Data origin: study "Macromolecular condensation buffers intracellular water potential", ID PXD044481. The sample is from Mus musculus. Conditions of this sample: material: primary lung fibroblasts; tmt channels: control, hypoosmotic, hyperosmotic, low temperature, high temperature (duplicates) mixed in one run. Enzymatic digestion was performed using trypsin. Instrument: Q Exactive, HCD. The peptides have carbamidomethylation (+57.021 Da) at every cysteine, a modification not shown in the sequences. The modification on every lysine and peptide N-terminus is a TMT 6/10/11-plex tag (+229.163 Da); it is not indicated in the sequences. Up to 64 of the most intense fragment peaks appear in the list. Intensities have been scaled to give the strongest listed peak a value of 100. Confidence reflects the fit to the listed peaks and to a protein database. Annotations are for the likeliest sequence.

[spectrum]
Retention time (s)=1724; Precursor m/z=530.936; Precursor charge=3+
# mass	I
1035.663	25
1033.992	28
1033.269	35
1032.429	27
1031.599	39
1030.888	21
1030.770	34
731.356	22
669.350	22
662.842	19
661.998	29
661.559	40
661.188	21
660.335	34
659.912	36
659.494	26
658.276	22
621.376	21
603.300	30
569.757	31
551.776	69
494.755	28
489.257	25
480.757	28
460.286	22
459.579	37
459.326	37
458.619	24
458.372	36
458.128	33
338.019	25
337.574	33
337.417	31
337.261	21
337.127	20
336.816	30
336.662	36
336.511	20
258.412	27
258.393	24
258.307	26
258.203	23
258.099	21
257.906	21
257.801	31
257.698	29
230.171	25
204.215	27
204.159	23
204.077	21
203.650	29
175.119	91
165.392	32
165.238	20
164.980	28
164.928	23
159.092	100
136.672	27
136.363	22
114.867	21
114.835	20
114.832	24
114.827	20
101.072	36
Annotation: 101.072 is imm(Q), 159.092 is imm(W), 175.119 is y_1, 230.171 is whole tag, 489.257 is y_3, 494.755 is b_7^2, 551.776 is b_8^2, 603.300 is y_4, 669.350 is b_4-NH3, 731.356 is y_5
Sequence: REGNSSQNWQR
Confidence in the match: high
Runners-up: -
Modifications: only the fixed ones
Calculated monoisotopic mass: 1589.7862 Da
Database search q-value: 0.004
From protein: Glucocorticoid receptor (Nr3c1, P06537)
Observed mass: 1589.786 Da
Residues the ladder does not order: R1-S6, W9-Q10